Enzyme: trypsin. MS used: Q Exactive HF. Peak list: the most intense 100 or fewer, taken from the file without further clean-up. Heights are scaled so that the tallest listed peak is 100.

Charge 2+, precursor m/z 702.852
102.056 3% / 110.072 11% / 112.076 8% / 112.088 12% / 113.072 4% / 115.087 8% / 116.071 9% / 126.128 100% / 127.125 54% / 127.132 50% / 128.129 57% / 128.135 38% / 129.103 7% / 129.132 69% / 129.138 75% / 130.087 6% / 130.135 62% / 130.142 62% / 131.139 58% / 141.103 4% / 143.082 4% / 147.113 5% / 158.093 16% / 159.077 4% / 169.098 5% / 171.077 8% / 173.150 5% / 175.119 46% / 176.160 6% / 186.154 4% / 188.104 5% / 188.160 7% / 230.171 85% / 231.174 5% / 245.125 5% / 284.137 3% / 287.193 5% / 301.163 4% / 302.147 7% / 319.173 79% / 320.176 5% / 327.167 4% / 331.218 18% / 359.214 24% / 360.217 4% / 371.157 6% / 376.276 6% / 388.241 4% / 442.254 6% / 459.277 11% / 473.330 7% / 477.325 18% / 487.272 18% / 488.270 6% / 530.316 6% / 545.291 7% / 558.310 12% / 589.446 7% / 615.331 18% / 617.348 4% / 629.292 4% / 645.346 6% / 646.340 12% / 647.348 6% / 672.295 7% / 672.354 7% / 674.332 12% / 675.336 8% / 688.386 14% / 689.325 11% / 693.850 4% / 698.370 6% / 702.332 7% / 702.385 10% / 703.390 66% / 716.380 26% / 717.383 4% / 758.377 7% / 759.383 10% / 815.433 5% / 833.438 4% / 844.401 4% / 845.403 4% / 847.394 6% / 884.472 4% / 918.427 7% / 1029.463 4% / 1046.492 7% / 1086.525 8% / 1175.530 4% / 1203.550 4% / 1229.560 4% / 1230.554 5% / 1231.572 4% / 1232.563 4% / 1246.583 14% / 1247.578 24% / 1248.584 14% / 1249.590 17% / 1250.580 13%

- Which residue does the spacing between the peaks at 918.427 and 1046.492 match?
  A gap of 128.065 fits glutamine (Q), residue mass 128.059.

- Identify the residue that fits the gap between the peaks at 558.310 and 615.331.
  Difference 57.021, in line with glycine (G) (residue mass 57.021).

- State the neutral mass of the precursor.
  Result 1403.689 Da; calc: (m/z − 1.00728) × 2.

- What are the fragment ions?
  175.12 y1+ +R | 319.17 y3+ +GS | 689.33 y7+ | 847.39 y9+ +GT | 918.43 y10+ +A | 1046.49 y11+ +Q | 359.21 b1+ +[TMT6plex]-E | 487.27 b2+ +Q | 558.31 b3+ +A | 615.33 b4+ +G | 716.38 b5+ +T | 884.47 b7+ +PA | 1086.53 b9+ +SD | 158.09 y1-NH3+ | 245.13 y2-NH3+ | 301.16 y3-H2O+ | 302.15 y3-NH3+ | 672.30 y7-NH3+ | 1029.46 y11-NH3+ | 698.37 b5-H2O+ | 331.22 a1+ | 459.28 a2+ | 530.32 a3+ | 688.39 a5+ | 693.85 precursor-H2O++ | 141.10 internal PA-CO | 159.08 internal GT | 169.10 internal PA | 327.17 internal AGTP | 371.16 internal PASD | 102.06 immonium E | 112.09 immonium R-NH3 | 230.17 whole tag | 126.13 reporter ion | 127.13 reporter ion | 127.13 reporter ion | 128.13 reporter ion | 128.14 reporter ion | 129.13 reporter ion | 129.14 reporter ion | 130.14 reporter ion | 130.14 reporter ion | 131.14 reporter ion | 231.17 whole tag isotope | 320.18 y3+ isotope | 360.22 b1+ isotope | 717.38 b5+ isotope

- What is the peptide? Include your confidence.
  [TMT6plex]-EQAGTPASDGSR, confident

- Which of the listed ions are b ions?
  b1, b2, b3, b4, b5, b7 and b9.

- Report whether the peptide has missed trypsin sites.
  None were missed.

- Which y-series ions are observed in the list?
  y1, y3, y7, y9, y10 and y11.

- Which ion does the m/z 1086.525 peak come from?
  What appears at m/z 1086.525 is b9+, namely the first 9 residues (EQAGTPASD), charge 1+.